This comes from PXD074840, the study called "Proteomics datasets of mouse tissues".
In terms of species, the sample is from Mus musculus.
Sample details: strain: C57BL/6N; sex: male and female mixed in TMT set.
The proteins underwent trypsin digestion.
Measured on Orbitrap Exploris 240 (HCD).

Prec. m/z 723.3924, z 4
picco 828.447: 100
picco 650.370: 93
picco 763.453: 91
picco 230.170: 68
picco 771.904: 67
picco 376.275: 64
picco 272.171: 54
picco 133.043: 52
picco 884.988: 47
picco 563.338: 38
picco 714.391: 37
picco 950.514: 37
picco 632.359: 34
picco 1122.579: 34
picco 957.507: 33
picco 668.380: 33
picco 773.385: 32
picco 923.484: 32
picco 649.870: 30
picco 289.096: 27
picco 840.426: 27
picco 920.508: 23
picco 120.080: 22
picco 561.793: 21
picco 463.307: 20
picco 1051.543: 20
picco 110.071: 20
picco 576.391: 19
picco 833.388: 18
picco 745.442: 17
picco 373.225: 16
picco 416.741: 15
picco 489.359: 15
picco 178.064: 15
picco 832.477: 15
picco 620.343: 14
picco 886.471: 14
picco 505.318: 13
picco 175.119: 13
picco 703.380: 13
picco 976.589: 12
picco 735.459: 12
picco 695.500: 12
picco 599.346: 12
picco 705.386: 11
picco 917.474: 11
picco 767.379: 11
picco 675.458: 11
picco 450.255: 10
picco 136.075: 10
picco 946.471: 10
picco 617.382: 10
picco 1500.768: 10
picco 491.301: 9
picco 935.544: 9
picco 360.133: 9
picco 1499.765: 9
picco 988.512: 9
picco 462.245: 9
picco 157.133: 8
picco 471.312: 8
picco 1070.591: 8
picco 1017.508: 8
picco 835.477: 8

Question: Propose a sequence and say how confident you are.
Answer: (+229.16)-YGISLC(+57.02)QAILDETK(+229.16)GDYEK(+229.16)
Conf.: 99%

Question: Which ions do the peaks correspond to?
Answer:
- 828.447: y10^2+
- 650.370: b4
- 763.453: b5
- 230.170: tag ion
- 771.904: y9^2+
- 376.275: y1
- 133.043: imm. C(cam)
- 884.988: y11^2+
- 563.338: b3
- 714.391: y8^2+
- 632.359: b4-H2O
- 1122.579: b8
- 668.380: y3
- 923.484: b6
- 649.870: y7^2+
- 289.096: internal-C(+57.02)Q
- 840.426: y5
- 920.508: y12^2+
- 1051.543: b7
- 745.442: b5-H2O
- 505.318: y2
- 703.380: internal-DETK(+229.16)
- 735.459: a5
- 599.346: y6^2+
- 705.386: y8-H2O^2+
- 450.255: b2
- 136.075: imm. Y
- 360.133: internal-C(+57.02)QA

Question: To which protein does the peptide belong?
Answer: Annexin A1 (Anxa1, P10107), residues 319 to 337.

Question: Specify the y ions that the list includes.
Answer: y1, y2, y3, y5, y6, y7, y8, y9, y10, y11 and y12.